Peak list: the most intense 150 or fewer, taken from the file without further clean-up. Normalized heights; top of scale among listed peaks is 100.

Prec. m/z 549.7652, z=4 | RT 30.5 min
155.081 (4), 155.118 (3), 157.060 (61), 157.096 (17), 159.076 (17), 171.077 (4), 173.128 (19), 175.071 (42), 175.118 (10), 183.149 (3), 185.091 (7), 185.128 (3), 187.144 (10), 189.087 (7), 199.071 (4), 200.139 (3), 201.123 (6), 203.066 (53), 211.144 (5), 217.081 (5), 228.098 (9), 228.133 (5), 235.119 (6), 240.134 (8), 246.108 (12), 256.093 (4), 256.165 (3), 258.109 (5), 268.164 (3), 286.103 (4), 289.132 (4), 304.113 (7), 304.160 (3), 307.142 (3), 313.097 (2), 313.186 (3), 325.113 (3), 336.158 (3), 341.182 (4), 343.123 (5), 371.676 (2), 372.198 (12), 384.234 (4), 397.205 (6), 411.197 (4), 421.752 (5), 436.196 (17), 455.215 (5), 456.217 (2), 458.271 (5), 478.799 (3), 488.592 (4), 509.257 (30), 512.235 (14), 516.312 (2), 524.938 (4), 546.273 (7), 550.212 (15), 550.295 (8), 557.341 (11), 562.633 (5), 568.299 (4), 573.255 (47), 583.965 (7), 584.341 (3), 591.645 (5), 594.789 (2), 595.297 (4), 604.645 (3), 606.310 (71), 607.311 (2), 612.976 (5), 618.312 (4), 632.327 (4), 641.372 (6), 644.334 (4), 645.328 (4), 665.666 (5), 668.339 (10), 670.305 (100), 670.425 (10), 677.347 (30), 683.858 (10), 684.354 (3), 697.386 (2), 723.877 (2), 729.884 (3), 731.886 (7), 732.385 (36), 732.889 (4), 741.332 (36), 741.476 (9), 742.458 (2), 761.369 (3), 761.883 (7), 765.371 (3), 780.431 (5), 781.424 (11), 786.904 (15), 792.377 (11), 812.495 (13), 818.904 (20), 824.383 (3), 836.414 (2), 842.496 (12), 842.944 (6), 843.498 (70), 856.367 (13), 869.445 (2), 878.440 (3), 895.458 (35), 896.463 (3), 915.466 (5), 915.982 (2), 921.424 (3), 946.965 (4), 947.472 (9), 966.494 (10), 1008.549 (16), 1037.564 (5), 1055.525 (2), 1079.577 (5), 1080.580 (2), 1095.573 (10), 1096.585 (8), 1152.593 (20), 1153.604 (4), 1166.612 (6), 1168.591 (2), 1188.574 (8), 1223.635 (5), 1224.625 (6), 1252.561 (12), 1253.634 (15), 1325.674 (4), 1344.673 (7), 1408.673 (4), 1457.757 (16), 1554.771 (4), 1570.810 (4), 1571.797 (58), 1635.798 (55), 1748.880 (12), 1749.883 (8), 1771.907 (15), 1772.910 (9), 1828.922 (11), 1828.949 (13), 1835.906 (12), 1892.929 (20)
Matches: {"SDTGSINLRPGLEDAPHNM[Oxidation]R": "confident, 99%"}
Modifications: oxidation on M19; Formula: C89H146N30O33S; Calculated monoisotopic mass: 2195.0389 Da; Precursor error: -3.3 ppm; Share of listed intensity explained: 45%; Protein's organism: Sordaria macrospora; Order taken from the database: S1-D2, N7-L8, P10-E13, D14-A15, N18-M19
Peak assignments: 175.118 = y1; 436.196 = y3; 573.255 = y4; 670.305 = y5; 856.367 = y7; 1252.561 = y11; 1408.673 = y12; 1635.798 = y14; 1748.880 = y15; 1835.906 = y16; 1892.929 = y17; 946.965 = y17++; 203.066 = b2; 304.113 = b3; 372.198 = y3-CH4SO; 509.257 = y4-CH4SO; 606.310 = y5-CH4SO; 677.347 = y6-CH4SO; 792.377 = y7-CH4SO; 1188.574 = y11-CH4SO; 1344.673 = y12-CH4SO; 1457.757 = y13-CH4SO; 1571.797 = y14-CH4SO; 1771.907 = y16-CH4SO; 286.103 = b3-H2O; 343.123 = b4-H2O; 175.071 = a2; 228.098 = internal TGS-H2O; 246.108 = internal TGS; 268.164 = internal PGL; 384.234 = internal NLR; 397.205 = internal PGLE; 512.235 = internal PGLED; 607.311 = y5-CH4SO isotope; 1749.883 = y15 isotope; 1772.910 = y16-CH4SO isotope
Likely co-fragmented peptide: SPPPTLGQHTDEVLR (3+, m/z 549.62): 185.091 = b2; 516.312 = y4; 732.385 = y6; 869.445 = y7; 915.466 = b9

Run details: The analysed material came from Sordaria macrospora. Conditions of this sample: strain: R19027 (wild type); genotype: wild type; genome: PRJNA391581; material: mycelium; time: 7 days; medium: BMM liquid medium; method: trypsin digestion, pH 8. The proteins were cleaved with trypsin.